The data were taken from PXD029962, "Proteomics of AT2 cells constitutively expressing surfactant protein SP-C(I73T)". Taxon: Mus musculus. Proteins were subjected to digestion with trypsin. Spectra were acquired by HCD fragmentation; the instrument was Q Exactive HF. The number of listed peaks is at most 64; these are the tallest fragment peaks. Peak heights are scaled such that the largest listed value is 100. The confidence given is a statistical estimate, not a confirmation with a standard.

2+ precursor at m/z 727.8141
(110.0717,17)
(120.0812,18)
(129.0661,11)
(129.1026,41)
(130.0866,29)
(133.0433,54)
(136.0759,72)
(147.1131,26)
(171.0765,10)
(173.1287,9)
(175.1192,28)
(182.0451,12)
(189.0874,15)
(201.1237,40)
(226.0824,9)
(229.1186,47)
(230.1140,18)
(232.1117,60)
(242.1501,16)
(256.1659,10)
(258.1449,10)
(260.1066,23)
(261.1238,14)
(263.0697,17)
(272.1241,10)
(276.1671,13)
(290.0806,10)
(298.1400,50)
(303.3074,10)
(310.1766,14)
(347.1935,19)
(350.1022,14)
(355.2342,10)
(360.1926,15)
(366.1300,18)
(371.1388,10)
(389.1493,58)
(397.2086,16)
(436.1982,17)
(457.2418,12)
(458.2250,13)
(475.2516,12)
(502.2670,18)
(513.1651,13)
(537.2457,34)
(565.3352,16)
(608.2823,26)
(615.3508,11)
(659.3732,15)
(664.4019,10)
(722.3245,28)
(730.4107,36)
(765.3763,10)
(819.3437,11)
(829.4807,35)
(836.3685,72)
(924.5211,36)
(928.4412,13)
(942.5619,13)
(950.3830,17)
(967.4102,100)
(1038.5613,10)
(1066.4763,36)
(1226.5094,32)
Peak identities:
- y8, 967.41
- y7, 836.37
- b3, 389.15
- imm(C(cam)), 133.04
- b2, 229.12
- a2, 201.12
- y9, 1066.48
- y4, 537.25
- y10, 1226.51
- y1, 175.12
- y6, 722.32
- y5, 608.28
- y8-17, 950.38
- y3, 436.20
- y2, 276.17
- y7-17, 819.34
- b3-18, 371.14
Peptide: VEC(+57.02)VMNNATC(+57.02)TR
Confidence in the match: confident
Also possible: none
Mods: carbamidomethylation on C3 and carbamidomethylation on C10
Elemental formula: C55H95N19O21S3
Calculated mass: 1453.6112 Da
Intensity explained: 41%
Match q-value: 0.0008
Source protein: Fatty acid-binding protein 5 (Fabp5, Q05816)
Taxon: Mus musculus
Neutral mass: 1453.614 Da
Specificity: one end was not made by the enzyme